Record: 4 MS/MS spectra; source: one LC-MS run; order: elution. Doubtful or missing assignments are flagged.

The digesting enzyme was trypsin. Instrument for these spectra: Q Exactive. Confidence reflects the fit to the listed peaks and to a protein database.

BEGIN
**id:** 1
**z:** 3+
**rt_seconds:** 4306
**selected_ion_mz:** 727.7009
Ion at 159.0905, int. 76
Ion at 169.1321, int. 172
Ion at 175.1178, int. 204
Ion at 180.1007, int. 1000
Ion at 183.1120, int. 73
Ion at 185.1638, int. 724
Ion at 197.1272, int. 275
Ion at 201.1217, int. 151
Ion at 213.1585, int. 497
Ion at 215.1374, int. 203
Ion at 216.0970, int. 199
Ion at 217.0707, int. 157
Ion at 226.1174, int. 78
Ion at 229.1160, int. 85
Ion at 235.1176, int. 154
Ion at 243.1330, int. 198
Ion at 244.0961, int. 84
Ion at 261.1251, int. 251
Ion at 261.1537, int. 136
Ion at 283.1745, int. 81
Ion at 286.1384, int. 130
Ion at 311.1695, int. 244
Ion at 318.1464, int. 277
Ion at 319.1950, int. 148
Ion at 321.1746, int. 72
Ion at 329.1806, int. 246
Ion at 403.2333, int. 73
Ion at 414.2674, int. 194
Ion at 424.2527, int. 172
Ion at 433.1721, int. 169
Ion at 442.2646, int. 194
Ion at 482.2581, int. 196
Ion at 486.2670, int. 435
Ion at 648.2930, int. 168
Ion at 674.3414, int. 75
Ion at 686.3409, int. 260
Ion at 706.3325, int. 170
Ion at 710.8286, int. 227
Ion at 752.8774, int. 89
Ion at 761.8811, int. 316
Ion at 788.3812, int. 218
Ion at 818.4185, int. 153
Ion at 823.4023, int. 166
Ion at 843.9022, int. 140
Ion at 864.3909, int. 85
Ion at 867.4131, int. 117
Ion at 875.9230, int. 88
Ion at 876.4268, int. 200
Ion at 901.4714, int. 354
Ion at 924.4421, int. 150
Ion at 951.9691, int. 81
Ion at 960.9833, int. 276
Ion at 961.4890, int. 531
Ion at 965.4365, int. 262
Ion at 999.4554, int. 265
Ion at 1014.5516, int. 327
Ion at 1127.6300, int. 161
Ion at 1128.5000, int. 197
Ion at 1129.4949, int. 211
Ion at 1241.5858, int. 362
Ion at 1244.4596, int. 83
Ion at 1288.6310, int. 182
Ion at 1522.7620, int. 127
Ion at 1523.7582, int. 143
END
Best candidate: IM(+15.99)GLDLPHGGHLTHGFYTAK (secure, 99%)
Mods: oxidation on M2
Observed mass: 2180.081 Da
Order not shown by the fragments: I1-M2, P7-H8, G9-L12, G15-F16, T18-K20
Assignments: y3 (319.1950); y4 (482.2581); y6 (686.3409); y7 (823.4023); y8 (924.4421); y12 (1288.6310); y14 (1522.7620); y14^2 (761.8811); y15^2 (818.4185); y16^2 (875.9230); y18^2 (960.9833); b2 (261.1251); b3 (318.1464); y2-17 (201.1217); y14-18^2 (752.8774); y16-17^2 (867.4131); y18-18^2 (951.9691); b2-64 (197.1272); GLD internal (286.1384); M(+15.99)GLD internal (433.1721); y18^2 13C (961.4890); y14 13C (1523.7582)

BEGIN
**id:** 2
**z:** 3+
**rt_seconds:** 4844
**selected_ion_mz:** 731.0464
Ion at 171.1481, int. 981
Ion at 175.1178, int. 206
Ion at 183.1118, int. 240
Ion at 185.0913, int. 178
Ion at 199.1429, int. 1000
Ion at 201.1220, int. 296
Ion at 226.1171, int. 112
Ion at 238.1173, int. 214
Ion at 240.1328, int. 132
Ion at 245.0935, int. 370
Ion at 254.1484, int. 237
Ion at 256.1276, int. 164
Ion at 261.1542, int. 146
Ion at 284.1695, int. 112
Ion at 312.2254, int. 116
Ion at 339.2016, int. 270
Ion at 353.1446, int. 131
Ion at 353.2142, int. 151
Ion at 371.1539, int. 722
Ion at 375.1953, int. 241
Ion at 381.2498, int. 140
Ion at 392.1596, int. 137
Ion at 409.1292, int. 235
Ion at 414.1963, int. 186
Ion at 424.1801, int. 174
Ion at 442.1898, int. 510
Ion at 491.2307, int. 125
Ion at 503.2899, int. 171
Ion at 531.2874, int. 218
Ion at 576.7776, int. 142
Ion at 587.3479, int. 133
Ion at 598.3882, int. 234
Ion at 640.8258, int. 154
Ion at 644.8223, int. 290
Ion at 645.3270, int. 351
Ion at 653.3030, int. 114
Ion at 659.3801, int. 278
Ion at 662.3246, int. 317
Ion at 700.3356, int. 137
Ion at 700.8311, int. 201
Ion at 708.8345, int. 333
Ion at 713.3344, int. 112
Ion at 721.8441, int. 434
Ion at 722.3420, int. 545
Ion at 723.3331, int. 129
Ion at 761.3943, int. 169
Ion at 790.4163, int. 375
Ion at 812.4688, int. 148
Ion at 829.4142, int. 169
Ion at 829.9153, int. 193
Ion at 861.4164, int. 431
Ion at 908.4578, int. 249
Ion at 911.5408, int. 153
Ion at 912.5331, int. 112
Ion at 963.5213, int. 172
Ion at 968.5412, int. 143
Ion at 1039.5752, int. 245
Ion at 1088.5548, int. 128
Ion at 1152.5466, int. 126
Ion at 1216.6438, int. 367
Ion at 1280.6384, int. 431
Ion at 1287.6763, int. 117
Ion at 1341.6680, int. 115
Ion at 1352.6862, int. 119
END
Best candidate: unidentified
Observed mass: 2190.117 Da

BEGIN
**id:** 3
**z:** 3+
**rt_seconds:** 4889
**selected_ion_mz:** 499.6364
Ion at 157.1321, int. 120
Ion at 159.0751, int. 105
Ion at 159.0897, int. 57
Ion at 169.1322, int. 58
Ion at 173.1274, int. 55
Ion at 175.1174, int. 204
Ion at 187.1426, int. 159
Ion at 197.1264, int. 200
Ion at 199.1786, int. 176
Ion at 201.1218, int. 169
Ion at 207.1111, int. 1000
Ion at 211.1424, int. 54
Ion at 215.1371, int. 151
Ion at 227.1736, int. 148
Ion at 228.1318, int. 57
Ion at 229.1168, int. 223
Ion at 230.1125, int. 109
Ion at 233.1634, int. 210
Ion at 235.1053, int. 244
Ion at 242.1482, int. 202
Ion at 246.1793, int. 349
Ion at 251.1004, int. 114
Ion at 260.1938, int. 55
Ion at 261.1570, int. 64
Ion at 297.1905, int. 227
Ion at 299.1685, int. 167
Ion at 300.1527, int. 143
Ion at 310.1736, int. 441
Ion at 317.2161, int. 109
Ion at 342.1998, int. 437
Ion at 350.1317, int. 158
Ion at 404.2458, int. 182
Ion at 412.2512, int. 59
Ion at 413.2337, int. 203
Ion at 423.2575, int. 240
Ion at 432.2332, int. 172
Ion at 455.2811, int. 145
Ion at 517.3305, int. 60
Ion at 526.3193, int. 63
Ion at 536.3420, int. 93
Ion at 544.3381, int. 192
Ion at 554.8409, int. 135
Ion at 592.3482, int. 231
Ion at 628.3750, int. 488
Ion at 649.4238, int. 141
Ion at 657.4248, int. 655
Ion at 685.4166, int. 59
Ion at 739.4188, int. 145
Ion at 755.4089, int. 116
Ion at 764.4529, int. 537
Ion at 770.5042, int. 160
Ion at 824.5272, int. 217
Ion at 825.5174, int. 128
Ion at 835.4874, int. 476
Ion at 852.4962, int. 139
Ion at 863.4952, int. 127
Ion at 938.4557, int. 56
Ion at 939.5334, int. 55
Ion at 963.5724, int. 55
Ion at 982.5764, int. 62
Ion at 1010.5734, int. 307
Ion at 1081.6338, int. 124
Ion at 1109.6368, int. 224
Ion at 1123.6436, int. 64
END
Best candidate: GAIFQRPPLISAVK (uncertain, 45%); GALFQRPPLISAVK (uncertain, 45%)
I/L variants: identical fragment masses.
Observed mass: 1495.887 Da
Assignments for the leading candidate: y2 (246.1793); y3 (317.2161); y4 (404.2458); y5 (517.3305); y10^2 (554.8409); y11^2 (628.3750); b3 (242.1482)

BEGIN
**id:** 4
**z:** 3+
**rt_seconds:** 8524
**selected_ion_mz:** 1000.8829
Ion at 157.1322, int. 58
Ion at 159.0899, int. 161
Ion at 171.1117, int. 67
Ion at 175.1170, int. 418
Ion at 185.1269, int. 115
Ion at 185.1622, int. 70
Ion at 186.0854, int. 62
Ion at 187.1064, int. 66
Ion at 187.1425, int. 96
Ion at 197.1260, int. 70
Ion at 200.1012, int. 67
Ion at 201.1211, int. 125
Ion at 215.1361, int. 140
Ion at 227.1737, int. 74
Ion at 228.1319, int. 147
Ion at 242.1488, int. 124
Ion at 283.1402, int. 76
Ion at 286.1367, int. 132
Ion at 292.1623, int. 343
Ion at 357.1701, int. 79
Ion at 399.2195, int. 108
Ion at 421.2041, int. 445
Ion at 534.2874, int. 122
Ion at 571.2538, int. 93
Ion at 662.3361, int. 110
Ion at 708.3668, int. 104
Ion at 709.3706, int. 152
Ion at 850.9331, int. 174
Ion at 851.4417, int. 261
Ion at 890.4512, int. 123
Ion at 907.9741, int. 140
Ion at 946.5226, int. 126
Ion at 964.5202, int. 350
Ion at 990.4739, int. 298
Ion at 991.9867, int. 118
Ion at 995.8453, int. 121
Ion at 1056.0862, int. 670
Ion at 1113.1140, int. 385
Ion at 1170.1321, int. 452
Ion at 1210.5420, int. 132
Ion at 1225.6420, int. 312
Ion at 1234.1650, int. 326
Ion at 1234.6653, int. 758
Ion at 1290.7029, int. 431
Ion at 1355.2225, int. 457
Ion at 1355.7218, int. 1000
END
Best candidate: YKELQDIIAILGLDELSEEDRLVVAR (probable, 90%)
Mods: none
Observed mass: 2999.627 Da
Order not shown by the fragments: Y1-K2, D6-I7, I8-L11, G12-D14, E15-A25
Assignments: y1 (175.1170); y12^2 (708.3668); y15^2 (850.9331); y19^2 (1056.0862); y21^2 (1170.1321); y22^2 (1234.1650); y23^2 (1290.7029); y24^2 (1355.2225); b2 (292.1623); b3 (421.2041); b4 (534.2874); b7 (890.4512); y22-17^2 (1225.6420); IA-28 internal (157.1322); LG internal (171.1117); IA internal (185.1269); LS internal (201.1211); II internal (227.1737); LQ internal (242.1488); GLD internal (286.1367); LQD internal (357.1701); LGLD internal (399.2195); y15^2 13C (851.4417); y22^2 13C (1234.6653); y24^2 13C (1355.7218)